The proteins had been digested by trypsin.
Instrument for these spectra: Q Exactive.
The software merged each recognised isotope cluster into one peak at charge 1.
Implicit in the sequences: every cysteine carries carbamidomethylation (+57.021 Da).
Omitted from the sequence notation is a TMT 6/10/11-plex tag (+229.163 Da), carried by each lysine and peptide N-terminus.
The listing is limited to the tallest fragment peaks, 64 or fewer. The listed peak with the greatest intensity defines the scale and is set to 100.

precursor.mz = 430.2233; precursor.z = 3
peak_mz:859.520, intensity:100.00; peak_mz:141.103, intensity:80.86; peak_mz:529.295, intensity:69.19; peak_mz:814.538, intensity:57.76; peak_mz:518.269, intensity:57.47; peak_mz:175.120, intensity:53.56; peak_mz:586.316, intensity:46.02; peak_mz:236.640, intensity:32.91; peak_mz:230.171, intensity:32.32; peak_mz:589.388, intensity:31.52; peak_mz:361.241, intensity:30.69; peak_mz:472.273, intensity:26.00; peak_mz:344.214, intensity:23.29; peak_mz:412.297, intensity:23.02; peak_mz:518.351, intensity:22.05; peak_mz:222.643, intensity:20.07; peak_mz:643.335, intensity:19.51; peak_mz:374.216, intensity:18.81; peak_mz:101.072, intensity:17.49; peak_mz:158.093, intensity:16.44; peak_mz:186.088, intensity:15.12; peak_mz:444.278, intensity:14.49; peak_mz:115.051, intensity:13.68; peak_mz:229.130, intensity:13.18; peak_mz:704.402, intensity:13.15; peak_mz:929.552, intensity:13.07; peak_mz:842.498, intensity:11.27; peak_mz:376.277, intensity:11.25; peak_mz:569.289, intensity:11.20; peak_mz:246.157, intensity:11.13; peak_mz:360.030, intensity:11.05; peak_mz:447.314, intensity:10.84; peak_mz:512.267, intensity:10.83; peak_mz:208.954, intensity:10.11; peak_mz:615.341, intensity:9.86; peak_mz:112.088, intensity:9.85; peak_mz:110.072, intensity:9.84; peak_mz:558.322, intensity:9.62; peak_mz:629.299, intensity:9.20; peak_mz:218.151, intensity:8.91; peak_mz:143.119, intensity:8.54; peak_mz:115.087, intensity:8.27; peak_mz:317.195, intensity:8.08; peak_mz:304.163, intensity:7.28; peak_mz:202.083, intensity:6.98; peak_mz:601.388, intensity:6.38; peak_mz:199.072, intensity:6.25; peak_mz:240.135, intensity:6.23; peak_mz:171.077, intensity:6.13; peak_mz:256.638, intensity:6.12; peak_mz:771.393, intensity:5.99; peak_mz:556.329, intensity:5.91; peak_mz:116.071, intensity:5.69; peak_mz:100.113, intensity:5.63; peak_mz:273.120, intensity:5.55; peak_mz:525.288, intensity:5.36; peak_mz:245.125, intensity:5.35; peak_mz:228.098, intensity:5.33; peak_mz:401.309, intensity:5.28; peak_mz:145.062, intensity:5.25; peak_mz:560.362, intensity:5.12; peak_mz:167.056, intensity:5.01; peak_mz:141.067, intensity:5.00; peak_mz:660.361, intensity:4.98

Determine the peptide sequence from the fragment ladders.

The neutral mass is 1287.648 Da for the 3+ precursor at m/z 430.2233.

Starting from water plus a proton (19.018), the y series reads from the C-terminus:
y1 175.120: +156.102 = R
y2 246.157: +71.037 = A
y3 317.195: +71.038 = A
y4 374.216: +57.021 = G
y6 518.269: +144.053 = a gap that fits G + S (order open)
Difference between MH+ and the last y ion: 770.39 = a gap, left open

Starting from a proton (1.007), the b series reads from the N-terminus:
b ion 344.214: +343.207 = maybe N, or G + G, after taking off the terminal +229.16
b ion 472.273: +128.059 = Q
b ion 529.295: +57.022 = G
b ion 586.316: +57.021 = G
b ion 643.335: +57.019 = G
b ion 771.393: +128.058 = Q

That gives [gap 343.207]QGGGQ[gap 144.053]GAAR; these steps do not settle the rest.

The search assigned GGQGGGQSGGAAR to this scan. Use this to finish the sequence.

343.207 = (tmt)-GG (calculated 343.206)
144.053 = SG (calculated 144.053)
Peptide mass: 1287.648 Da (calculated).

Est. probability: 0.99
Assigned peaks: {"529.295": "b4", "518.269": "y6", "175.120": "y1", "586.316": "b5", "230.171": "whole tag", "472.273": "b3", "344.214": "b2", "643.335": "b6", "374.216": "y4", "101.072": "imm Q", "158.093": "y1-NH3", "186.088": "int. GGA", "444.278": "a3", "229.130": "y2-NH3", "569.289": "b5-NH3", "246.157": "y2", "512.267": "b4-NH3", "615.341": "a6", "112.088": "imm R-NH3", "558.322": "a5", "629.299": "y7-NH3", "317.195": "y3", "202.083": "int. SGG", "771.393": "b7", "273.120": "int. GQS"}